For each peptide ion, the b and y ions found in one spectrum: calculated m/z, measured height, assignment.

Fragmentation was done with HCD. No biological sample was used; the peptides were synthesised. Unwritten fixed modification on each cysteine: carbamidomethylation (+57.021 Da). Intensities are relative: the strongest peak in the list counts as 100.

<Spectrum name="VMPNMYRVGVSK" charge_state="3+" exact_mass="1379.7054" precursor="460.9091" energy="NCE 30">
<mzs>147.11 231.12 234.14 390.23 404.74 470.26 489.30 527.28 575.81 641.33 645.40 808.47 939.51 1053.55</mzs>
<intensities>6 9 11 3 2 5 1 17 100 6 2 9 13 14</intensities>
<annotation>"y1+" "b2+" "y2+" "y4+" "y7++" "y8++" "y5+" "y9++" "y10++" "y11++" "y6+" "y7+" "y8+" "y9+"</annotation>
</Spectrum>

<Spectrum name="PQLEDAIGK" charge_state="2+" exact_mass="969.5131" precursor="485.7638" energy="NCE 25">
<mzs>147.11 204.13 226.12 317.22 339.20 388.26 437.24 468.25 503.28 583.27 632.33 654.31 745.41 767.39 824.41 873.47</mzs>
<intensities>8 32 65 5 13 15 6 10 8 13 25 12 100 8 2 29</intensities>
<annotation>"y1+" "y2+" "b2+" "y3+" "b3+" "y4+" "y8++" "b4+" "y5+" "b5+" "y6+" "b6+" "y7+" "b7+" "b8+" "y8+"</annotation>
</Spectrum>

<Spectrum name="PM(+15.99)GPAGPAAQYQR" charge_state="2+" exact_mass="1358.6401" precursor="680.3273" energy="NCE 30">
<mzs>175.12 245.10 302.12 303.18 417.22 445.73 466.24 470.21 527.23 529.77 558.28 594.30 631.80 665.34 695.32 736.37 766.36 833.43 890.45 961.48 1058.54 1115.56 1262.59</mzs>
<intensities>15 63 22 7 6 2 12 10 13 24 27 14 12 15 2 5 2 58 51 12 29 100 5</intensities>
<annotation>"y1+" "b2+" "b3+" "y2+" "y7++" "y8++" "y3+" "b5+" "b6+" "y10++" "y11++" "y4+" "y12++" "y5+" "b8+" "y6+" "b9+" "y7+" "y8+" "y9+" "y10+" "y11+" "y12+"</annotation>
</Spectrum>

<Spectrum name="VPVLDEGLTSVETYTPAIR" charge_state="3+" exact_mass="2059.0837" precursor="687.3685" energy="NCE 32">
<mzs>175.12 197.13 228.65 296.20 456.29 524.31 557.34 653.35 710.37 720.40 821.45 823.46 924.50 932.49 950.49 1011.54 1049.56 1239.65</mzs>
<intensities>18 25 9 7 100 8 73 13 38 61 83 28 7 43 81 7 9 8</intensities>
<annotation>"y1+" "b2+" "y4++" "b3+" "y4+" "b5+" "y5+" "b6+" "b7+" "y6+" "y7+" "b8+" "b9+" "y17++" "y8+" "b10+" "y9+" "b12+"</annotation>
</Spectrum>

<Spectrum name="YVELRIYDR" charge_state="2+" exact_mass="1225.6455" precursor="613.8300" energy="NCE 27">
<mzs>175.12 263.14 290.15 361.70 392.18 418.24 453.21 482.76 505.27 532.30 566.29 661.37 774.45 937.51 964.52 1052.54</mzs>
<intensities>100 17 3 2 7 86 5 5 1 2 10 9 1 4 1 80</intensities>
<annotation>"y1+" "b2+" "y2+" "y5++" "b3+" "y6++" "y3+" "y7++" "b4+" "y8++" "y4+" "b5+" "b6+" "b7+" "y7+" "b8+"</annotation>
</Spectrum>

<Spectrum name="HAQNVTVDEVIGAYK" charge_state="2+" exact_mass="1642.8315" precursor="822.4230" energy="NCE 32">
<mzs>147.11 209.10 310.18 337.16 375.70 381.21 433.21 438.23 451.20 497.73 547.27 550.27 551.32 603.81 632.32 650.39 750.39 779.43 865.42 894.46 993.53 994.46 1093.53 1094.57 1193.64 1206.61 1263.63 1307.68 1334.67 1435.74 1506.78</mzs>
<intensities>20 100 37 10 2 12 3 46 14 8 10 27 23 2 5 9 11 11 8 12 7 21 18 32 8 6 3 12 7 10 7</intensities>
<annotation>"y1+" "b2+" "y2+" "b3+" "b7++" "y3+" "b8++" "y4+" "b4+" "b9++" "b10++" "b5+" "y5+" "b11++" "b12++" "y6+" "b7+" "y7+" "b8+" "y8+" "y9+" "b9+" "b10+" "y10+" "y11+" "b11+" "b12+" "y12+" "b13+" "y13+" "y14+"</annotation>
</Spectrum>

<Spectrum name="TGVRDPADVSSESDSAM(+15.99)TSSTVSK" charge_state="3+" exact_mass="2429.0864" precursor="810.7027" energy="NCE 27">
<mzs>147.11 234.14 258.14 333.21 406.70 414.25 428.71 434.26 456.23 464.23 499.75 507.74 521.29 529.27 607.79 608.33 608.77 651.30 697.36 708.82 709.37 716.81 752.33 787.85 812.39 856.41 861.37 867.37 902.89 911.46 911.89 927.45 951.42 998.49 1014.48 1129.50 1214.56 1216.54 1345.58 1416.62 1432.61 1519.64</mzs>
<intensities>15 66 6 18 32 6 23 17 49 10 34 10 35 21 11 39 20 18 23 24 66 9 43 7 100 71 12 17 9 94 6 56 6 58 61 58 26 72 11 13 14 8</intensities>
<annotation>"y1+" "y2+" "b3+" "y3+" "b8++" "b4+" "y8++" "y4+" "b9++" "y9++" "b10++" "y10++" "y5+" "b5+" "b12++" "y6+" "y12++" "b13++" "b7+" "b14++" "y7+" "y14++" "b15++" "b16++" "b8+" "y8+" "b17++" "y17++" "y18++" "b9+" "b18++" "y9+" "y19++" "b10+" "y10+" "y11+" "b12+" "y12+" "y13+" "b14+" "y14+" "y15+"</annotation>
</Spectrum>

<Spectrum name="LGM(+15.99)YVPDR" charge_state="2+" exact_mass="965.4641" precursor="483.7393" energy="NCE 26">
<mzs>171.11 175.12 290.15 318.15 387.20 398.69 427.20 481.21 486.27 580.28 649.33 796.37 853.39</mzs>
<intensities>9 10 1 26 100 50 14 12 39 15 87 14 46</intensities>
<annotation>"b2+" "y1+" "y2+" "b3+" "y3+" "y6++" "y7++" "b4+" "y4+" "b5+" "y5+" "y6+" "y7+"</annotation>
</Spectrum>